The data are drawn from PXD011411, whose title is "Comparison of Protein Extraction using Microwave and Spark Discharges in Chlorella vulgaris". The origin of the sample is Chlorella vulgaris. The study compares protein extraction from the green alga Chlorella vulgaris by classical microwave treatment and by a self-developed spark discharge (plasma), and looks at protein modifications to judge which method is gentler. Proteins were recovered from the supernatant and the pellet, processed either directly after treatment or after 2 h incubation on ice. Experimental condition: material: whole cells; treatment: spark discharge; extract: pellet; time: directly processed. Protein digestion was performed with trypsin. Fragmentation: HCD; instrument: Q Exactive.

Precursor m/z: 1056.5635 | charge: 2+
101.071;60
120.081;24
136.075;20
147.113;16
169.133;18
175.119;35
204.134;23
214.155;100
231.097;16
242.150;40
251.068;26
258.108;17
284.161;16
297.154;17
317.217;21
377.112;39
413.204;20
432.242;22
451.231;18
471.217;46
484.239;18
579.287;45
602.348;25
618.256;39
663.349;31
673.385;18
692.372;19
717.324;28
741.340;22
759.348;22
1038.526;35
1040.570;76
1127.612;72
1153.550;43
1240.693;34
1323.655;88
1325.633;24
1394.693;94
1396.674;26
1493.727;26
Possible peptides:
1. SLTEAQELLSPQAAAAVDLGK: 0.99
Modifications: none; Monoisotopic mass: 2111.1110 Da; Explained intensity: 40%; Backbone bonds with an ion: 10 of 20; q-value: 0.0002; Measured neutral mass: 2111.112 Da; Residues whose order the peaks leave open: S1-E7, P11-A14, A16-V17
Explained peaks:
101.071;60 "Q immonium"
120.081;24 "?"
136.075;20 "?"
147.113;16 "y1"
169.133;18 "?"
175.119;35 "?"
204.134;23 "y2"
214.155;100 "?"
231.097;16 "?"
242.150;40 "internal-AAV"
251.068;26 "?"
258.108;17 "?"
284.161;16 "b3-H2O"
297.154;17 "internal-PQA"
317.217;21 "y3"
377.112;39 "?"
413.204;20 "b4-H2O"
432.242;22 "y4"
451.231;18 "?"
471.217;46 "?"
484.239;18 "b5-H2O"
579.287;45 "?"
602.348;25 "y6"
618.256;39 "?"
663.349;31 "?"
673.385;18 "y7"
692.372;19 "?"
717.324;28 "?"
741.340;22 "b7-H2O"
759.348;22 "b7"
1038.526;35 "?"
1040.570;76 "y11"
1127.612;72 "y12"
1153.550;43 "?"
1240.693;34 "y13"
1323.655;88 "?"
1325.633;24 "?"
1394.693;94 "?"
1396.674;26 "?"
1493.727;26 "b15-NH3"